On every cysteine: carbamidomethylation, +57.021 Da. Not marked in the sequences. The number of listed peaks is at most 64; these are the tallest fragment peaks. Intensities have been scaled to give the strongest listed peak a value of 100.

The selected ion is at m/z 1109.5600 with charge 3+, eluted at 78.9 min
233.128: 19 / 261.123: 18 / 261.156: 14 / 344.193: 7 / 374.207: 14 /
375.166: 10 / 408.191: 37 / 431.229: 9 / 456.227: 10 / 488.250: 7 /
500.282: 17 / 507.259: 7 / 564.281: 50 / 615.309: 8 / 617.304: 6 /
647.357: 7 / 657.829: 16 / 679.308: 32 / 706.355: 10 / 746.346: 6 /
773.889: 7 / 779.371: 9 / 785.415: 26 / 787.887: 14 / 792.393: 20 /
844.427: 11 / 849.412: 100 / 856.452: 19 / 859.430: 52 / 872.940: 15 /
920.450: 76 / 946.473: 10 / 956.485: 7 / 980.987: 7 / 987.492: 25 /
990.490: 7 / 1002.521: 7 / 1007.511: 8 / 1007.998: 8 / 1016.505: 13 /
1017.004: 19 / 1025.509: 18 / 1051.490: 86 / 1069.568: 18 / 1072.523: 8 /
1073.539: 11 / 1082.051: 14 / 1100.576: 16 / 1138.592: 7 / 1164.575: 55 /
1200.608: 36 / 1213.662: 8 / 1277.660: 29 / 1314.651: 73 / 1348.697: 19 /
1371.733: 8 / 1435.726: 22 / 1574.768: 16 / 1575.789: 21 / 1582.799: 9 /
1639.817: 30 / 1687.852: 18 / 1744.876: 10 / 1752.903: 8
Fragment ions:
ion	m/z
int. PY-CO	233.128
int. PY	261.123
y2	261.156
y3-CH4SO	344.193
int. PYL	374.207
int. NPY	375.166
y3	408.191
int. PYLG	431.229
int. PLMN	456.227
int. NPYL	488.250
b4	500.282
y4	507.259
y5	564.281
y6-CH4SO	615.309
b5	647.357
b11²⁺	657.829
y6	679.308
b12²⁺	706.355
b13-NH3²⁺	779.371
y8-CH4SO	785.415
b13²⁺	787.887
y7	792.393
b14²⁺	844.427
y8	849.412
y9-CH4SO	856.452
b7	859.430
b15²⁺	872.940
y9	920.450
b16²⁺	946.473
b8	956.485
b17-H2O²⁺	980.987
y10-CH4SO	987.492
b18-H2O²⁺	1016.505
b18-NH3²⁺	1017.004
b18²⁺	1025.509
y10	1051.490
b9	1069.568
b19-NH3²⁺	1073.539
b19²⁺	1082.051
y11-CH4SO	1100.576
b20²⁺	1138.592
y11	1164.575
b10	1200.608
y12-CH4SO	1213.662
y12	1277.660
b11	1314.651
y13	1348.697
y14-CH4SO	1371.733
y14	1435.726
b13	1574.768
y15	1582.799
y16	1639.817
b14	1687.852
b15	1744.876
y17	1752.903
First choice: IETRFPDPLMNPYLGFSALLMAGLDGVM[Oxidation]NK, confident
Mods: oxidation on M28; Chemical formula: C150H236N36O43S3; Calculated mass: 3325.6549 Da; Intensity explained: 94%; Bonds covered: 24 of 29; Species: Cupriavidus necator; Observed mass: 3325.658 Da

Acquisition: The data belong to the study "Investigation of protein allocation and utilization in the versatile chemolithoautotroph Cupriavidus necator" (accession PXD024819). Organism: Cupriavidus necator H16. The study asks how the chemolithoautotroph Cupriavidus necator H16 allocates its proteome across growth conditions. Cells were grown in chemostats limited by fructose, formate, succinate or ammonium, with the dilution (growth) rate raised stepwise from 0.05 to 0.25 per hour. Steady-state proteomes were quantified label-free and used to constrain a resource balance analysis model. Sample details: strain: H16 (DSM 428); genome: GCA_000009285.2; material: whole cells; setting: chemostat steady state; medium: minimal medium, ammonium limitation (fructose carbon source); dilution rate: 0.20 per hour. Protein digestion was performed with trypsin. The measurements used Q Exactive HF as the mass spectrometer and HCD for fragmentation.